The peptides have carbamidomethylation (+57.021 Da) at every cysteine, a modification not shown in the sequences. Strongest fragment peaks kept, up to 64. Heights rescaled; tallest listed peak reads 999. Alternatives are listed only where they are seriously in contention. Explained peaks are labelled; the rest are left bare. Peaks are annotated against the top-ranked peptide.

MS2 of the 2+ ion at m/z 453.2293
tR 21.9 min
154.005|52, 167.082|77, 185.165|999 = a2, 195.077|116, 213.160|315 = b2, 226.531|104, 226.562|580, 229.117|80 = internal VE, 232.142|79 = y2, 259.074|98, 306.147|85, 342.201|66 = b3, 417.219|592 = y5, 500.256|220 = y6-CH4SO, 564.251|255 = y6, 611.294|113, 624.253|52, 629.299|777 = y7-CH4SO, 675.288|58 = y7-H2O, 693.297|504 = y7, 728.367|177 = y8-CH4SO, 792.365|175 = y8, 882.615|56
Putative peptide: IVEM(ox)GGAGR
Certainty: secure
Modified residues: oxidation on M4 | Chemical formula: C36H64N12O13S | Share of listed intensity explained: 76% | Backbone bonds with an ion: 5 of 8 | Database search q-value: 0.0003 | Protein: DUF3798 domain-containing protein (Ferpe_1690, H9UE05) | Protein positions: 284-292 | Species: Fervidobacterium pennivorans | Observed mass: 904.444 Da

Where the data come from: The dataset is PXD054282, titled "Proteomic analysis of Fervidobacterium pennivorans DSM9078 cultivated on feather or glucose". The sample was sourced from Fervidobacterium pennivorans DSM 9078. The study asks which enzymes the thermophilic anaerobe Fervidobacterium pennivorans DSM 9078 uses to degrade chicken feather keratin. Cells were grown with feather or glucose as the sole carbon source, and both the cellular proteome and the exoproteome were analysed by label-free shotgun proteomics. Sample details: strain: DSM 9078; genome: CP003260. Proteolysis: trypsin. Source instrument: Orbitrap Exploris 480.